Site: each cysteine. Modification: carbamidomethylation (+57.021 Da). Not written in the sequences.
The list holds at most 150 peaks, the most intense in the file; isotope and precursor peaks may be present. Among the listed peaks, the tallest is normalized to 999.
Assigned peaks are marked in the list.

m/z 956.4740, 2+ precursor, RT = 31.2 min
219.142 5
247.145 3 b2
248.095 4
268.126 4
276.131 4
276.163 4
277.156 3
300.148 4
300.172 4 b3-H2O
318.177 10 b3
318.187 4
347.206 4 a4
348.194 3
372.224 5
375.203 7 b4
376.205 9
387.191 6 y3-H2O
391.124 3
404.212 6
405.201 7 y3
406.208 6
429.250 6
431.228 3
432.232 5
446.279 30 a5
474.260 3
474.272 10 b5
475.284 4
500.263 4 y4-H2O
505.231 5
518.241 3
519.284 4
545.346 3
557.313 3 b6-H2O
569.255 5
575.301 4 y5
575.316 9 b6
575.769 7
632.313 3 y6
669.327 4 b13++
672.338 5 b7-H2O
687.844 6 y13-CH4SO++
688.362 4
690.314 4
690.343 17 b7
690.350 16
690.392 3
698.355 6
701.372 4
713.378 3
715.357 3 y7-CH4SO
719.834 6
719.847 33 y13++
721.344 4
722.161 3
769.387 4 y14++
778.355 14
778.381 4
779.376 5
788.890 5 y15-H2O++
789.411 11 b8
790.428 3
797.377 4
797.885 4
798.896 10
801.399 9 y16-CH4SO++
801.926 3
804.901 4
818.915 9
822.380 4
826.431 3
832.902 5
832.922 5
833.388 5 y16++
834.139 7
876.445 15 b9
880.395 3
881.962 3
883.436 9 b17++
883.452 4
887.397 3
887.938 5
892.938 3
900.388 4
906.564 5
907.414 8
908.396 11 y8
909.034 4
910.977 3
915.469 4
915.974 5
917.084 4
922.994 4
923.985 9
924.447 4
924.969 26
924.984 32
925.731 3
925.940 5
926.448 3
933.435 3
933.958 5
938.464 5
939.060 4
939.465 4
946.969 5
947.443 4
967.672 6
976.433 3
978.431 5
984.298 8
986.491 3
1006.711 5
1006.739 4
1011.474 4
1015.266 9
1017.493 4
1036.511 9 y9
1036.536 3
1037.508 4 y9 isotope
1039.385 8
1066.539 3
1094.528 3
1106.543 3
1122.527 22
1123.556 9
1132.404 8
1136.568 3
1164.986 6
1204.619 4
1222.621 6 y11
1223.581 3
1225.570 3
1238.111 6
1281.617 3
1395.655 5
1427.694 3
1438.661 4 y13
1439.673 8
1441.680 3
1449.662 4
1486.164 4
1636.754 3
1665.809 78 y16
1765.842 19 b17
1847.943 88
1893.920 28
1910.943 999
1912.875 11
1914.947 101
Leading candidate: FVAGVTDVSKEM[Oxidation]GGIQ[Deamidated]EK (0.80)
Neutral mass: 1910.933 Da

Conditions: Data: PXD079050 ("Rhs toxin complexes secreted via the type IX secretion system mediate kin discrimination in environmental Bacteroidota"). Sample from Chryseobacterium nematophagum. Sample conditions: material: culture supernatant (secreted proteins); genotype: wild type; time: overnight culture; extract: TCA precipitation. Proteins were proteolysed with trypsin. Instrument = timsTOF HT.